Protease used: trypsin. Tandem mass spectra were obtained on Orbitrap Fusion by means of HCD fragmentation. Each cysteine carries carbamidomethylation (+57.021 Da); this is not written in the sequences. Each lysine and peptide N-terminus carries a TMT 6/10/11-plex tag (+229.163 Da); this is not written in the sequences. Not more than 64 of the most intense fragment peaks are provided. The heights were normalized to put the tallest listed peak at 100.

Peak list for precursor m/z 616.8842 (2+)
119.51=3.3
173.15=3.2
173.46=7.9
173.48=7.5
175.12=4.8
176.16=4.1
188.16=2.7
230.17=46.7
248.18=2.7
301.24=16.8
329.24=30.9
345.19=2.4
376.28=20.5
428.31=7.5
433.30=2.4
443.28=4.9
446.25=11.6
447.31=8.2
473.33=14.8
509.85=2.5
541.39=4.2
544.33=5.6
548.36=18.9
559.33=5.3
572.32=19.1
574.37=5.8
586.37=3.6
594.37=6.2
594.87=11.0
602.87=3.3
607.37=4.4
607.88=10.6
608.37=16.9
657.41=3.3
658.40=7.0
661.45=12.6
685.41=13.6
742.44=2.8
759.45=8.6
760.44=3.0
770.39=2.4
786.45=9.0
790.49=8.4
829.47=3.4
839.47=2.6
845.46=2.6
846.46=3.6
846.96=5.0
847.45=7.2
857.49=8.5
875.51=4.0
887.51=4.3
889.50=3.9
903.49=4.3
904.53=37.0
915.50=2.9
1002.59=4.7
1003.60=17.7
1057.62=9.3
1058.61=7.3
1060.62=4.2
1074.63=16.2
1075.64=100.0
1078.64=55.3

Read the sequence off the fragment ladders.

Precursor record: m/z 616.8842 | charge 2+ | neutral mass 1231.754 Da.

y series | from C-terminus | start H2O + H+ (19.018):
y1 376.28: +357.26 = K(+229.16)
y2 447.31: +71.03 = A
y3 548.36: +101.05 = T
y4 661.45: +113.09 = L/I
y5 790.49: +129.04 = E
y6 904.53: +114.04 = N
From the last y ion up to MH+: 328.23 = V with the terminal +229.16

Beginning at a proton (1.007), read the b ions from the N-terminus:
b1 329.24: +328.23 = V with the terminal +229.16
b2 443.28: +114.04 = N
b3 572.32: +129.04 = E
b4 685.41: +113.09 = L/I
b5 786.45: +101.04 = T
b6 857.49: +71.04 = A
Gap from the last b ion to MH+ - H2O: 357.26 = K(+229.16)

The matched sequence, VNELTAK, has a theoretical mass of 1231.754 Da. Telling L from I takes more than these masses.

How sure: confident, 99%
Ions assigned: {"cleaved tag": 230.17, "y6+": 904.53, "b1+": 329.24, "y1+": 376.28, "b3+": 572.32, "y3+": 548.36, "precursor-NH3++": 608.37, "a1+": 301.24, "b4+": 685.41, "y4+": 661.45, "precursor-H2O++": 607.88, "b5+": 786.45, "b6+": 857.49, "y5+": 790.49, "y2+": 447.31, "a3+": 544.33, "b2+": 443.28, "y6-NH3+": 887.51, "a4+": 657.41}